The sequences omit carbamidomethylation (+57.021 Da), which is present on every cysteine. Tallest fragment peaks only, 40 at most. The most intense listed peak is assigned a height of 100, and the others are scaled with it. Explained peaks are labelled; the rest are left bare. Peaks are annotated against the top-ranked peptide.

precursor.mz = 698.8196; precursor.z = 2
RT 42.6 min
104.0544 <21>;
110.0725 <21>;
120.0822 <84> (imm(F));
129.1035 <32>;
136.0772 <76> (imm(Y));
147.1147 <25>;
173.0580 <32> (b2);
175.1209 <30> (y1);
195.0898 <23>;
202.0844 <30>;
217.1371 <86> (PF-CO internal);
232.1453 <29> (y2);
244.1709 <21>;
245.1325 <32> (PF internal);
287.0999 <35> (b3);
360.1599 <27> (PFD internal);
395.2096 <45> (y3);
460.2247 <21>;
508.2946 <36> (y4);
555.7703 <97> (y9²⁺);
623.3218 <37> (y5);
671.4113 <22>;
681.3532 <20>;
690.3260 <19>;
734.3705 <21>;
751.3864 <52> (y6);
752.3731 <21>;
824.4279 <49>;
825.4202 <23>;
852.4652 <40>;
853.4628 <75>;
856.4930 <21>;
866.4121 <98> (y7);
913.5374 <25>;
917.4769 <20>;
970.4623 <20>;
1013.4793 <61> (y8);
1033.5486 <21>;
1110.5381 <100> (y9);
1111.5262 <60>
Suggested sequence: DGNPFDQDIYGR - 99%
Chemical formula: C60H85N17O22; Calculated mass: 1395.6055 Da; Precursor mass error: +13.7 ppm; Protein match: Serpin H1 (SERPINH1, P50454); Species: Homo sapiens; Order not fixed by the main ion series: D1-G2

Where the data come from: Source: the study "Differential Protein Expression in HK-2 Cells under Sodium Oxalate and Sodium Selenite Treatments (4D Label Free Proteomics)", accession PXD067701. Material from Homo sapiens was analysed. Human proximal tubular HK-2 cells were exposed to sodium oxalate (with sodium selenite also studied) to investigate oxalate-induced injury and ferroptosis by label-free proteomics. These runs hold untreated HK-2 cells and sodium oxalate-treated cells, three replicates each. Sample details: strain: HK-2; material: cells. Enzyme used for proteolysis: trypsin. Acquisition: HCD on Q Exactive.